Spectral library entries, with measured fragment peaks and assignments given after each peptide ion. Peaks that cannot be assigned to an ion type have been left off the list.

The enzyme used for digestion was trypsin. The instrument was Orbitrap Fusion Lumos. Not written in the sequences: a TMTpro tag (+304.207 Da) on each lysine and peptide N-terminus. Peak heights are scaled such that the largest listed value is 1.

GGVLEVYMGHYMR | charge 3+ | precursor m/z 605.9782
760.452;1.000 = b5+
518.326;0.987 = b3+
631.410;0.613 = b4+
957.406;0.569 = y7+
663.302;0.554 = y5+
794.342;0.481 = y6+
136.075;0.325 = imm. Y
419.257;0.285 = b2+
490.332;0.246 = a3+
859.521;0.238 = b6+
1056.473;0.177 = y8+
469.222;0.153 = y3+
732.458;0.100 = a5+
1186.522;0.097 = y9+ M+1
1185.510;0.095 = y9+
303.644;0.095 = y4++
489.190;0.094 = internal YMGH
326.128;0.083 = internal MGH
332.155;0.081 = y5++
306.159;0.081 = y2+
358.151;0.079 = internal GHY
175.119;0.073 = y1+
267.115;0.071 = internal YM-CO
243.134;0.067 = internal LE
110.071;0.066 = imm. H
397.676;0.059 = y6++
195.087;0.057 = internal GH
479.206;0.054 = y7++
362.237;0.046 = b1+
603.416;0.045 = a4+
777.319;0.043 = y6-NH3+
452.197;0.042 = y3-NH3+
305.214;0.038 = cleaved tag
940.383;0.036 = y7-NH3+
589.253;0.031 = y4-NH3+
1298.599;0.031 = y10+
295.111;0.030 = internal YM
831.523;0.027 = a6+
1022.585;0.026 = b7+
Confidence in the match: 99%

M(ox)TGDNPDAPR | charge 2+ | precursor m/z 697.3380
665.340;1.000 = parent-CH4SO++
343.208;0.385 = y3+
669.330;0.271 = y6+
987.475;0.160 = b7-CH4SO+
841.382;0.130 = y8+
661.350;0.123 = b4-CH4SO+
775.392;0.060 = b5-CH4SO+
255.145;0.058 = y2-NH3+
942.433;0.052 = y9+
839.393;0.049 = b5+
1051.461;0.048 = b7+
925.403;0.045 = y9-NH3+
725.345;0.041 = b4+
326.182;0.040 = y3-NH3+
175.119;0.039 = y1+
452.254;0.030 = b1+
Confidence in the match: 99%

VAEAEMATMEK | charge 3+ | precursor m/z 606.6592
804.442;1.000 = b5+
580.362;0.454 = y2+
451.320;0.421 = y1+
675.399;0.312 = b4+
604.362;0.306 = b3+
711.403;0.196 = y3+
812.448;0.134 = y4+
935.481;0.120 = b6+
404.283;0.110 = b1+
475.320;0.091 = b2+
562.352;0.081 = y2-H2O+
305.214;0.077 = cleaved tag
776.448;0.070 = a5+
286.121;0.061 = internal MAT-H2O
883.487;0.053 = y5+
1006.519;0.052 = b7+
1089.557;0.050 = b8-H2O+
205.100;0.040 = internal TM-CO
233.095;0.029 = internal TM
376.288;0.028 = a1+
261.089;0.024 = internal EM
647.405;0.023 = a4+
786.432;0.022 = b5-H2O+
304.133;0.020 = internal MAT
Confidence in the match: 99%

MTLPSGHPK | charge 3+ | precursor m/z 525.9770
548.373;1.000 = y2+
110.071;0.612 = imm. H
650.386;0.557 = b3+
891.492;0.315 = b6+
451.319;0.309 = y1+
537.303;0.215 = b2+
436.255;0.190 = b1+
305.215;0.183 = cleaved tag
622.391;0.119 = a3+
926.542;0.107 = y6+
274.690;0.102 = y2++
834.473;0.079 = b5+
632.376;0.074 = b3-H2O+
873.481;0.062 = b6-H2O+
Confidence in the match: 99%

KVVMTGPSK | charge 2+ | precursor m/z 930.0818
737.517;1.000 = b1+
935.654;0.962 = b3+
836.584;0.788 = b2+
692.426;0.737 = y4+
924.513;0.726 = y6+
793.472;0.719 = y5+
1066.693;0.687 = b4+
1167.743;0.605 = b5+
1122.650;0.461 = y8+
1023.584;0.443 = y7+
635.403;0.442 = y3+
1224.762;0.368 = b6+
451.321;0.353 = y1+
305.214;0.256 = cleaved tag
921.079;0.239 = parent-H2O++
1408.851;0.179 = b8+
907.658;0.142 = a3+
612.883;0.132 = b6++
1149.732;0.127 = b5-H2O+
808.589;0.117 = a2+
709.521;0.116 = a1+
1206.748;0.090 = b6-H2O+
Confidence in the match: 99%

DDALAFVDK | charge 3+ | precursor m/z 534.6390
566.345;1.000 = y2+
606.305;0.809 = b3+
790.425;0.779 = b5+
719.387;0.659 = b4+
120.081;0.646 = imm. F
451.320;0.342 = y1+
665.415;0.261 = y3+
305.215;0.166 = cleaved tag
937.496;0.096 = b6+
812.481;0.092 = y4+
Confidence in the match: 98%